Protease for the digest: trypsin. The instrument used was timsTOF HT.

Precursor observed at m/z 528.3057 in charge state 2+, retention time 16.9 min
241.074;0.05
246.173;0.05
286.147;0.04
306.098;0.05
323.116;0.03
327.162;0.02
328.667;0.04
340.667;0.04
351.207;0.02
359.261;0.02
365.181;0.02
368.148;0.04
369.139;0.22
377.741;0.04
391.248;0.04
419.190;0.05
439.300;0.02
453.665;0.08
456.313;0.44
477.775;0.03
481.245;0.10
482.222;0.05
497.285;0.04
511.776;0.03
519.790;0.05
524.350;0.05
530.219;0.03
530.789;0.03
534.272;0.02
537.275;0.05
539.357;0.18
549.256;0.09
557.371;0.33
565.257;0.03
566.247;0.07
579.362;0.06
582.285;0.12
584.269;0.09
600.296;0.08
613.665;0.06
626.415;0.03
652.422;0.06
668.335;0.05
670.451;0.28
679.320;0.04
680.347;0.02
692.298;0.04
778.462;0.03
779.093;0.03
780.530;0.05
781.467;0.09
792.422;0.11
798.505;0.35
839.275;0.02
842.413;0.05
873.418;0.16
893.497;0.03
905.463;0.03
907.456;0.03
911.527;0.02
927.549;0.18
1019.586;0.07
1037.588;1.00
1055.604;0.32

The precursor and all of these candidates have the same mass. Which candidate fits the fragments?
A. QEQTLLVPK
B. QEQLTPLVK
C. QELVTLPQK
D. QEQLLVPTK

B, that is, QEQLTPLVK. b and y ions matched in the spectrum: 5 for A, 7 for B, 2 for C and 4 for D.

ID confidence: 99%
Peak labels: 456.313 = y4+, 798.505 = y7+, 557.371 = y5+, 1055.604 = precursor+, 670.451 = y6+, 369.139 = b3-NH3+, 927.549 = y8+, 539.357 = y5-H2O+, 582.285 = b5-H2O+, 792.422 = b7-H2O+, 481.245 = b4-H2O+, 781.467 = y7-NH3+, 600.296 = b5+, 482.222 = b4-NH3+, 519.790 = precursor-NH3++, 391.248 = y7-NH3++, 439.300 = y4-NH3+, 359.261 = y3+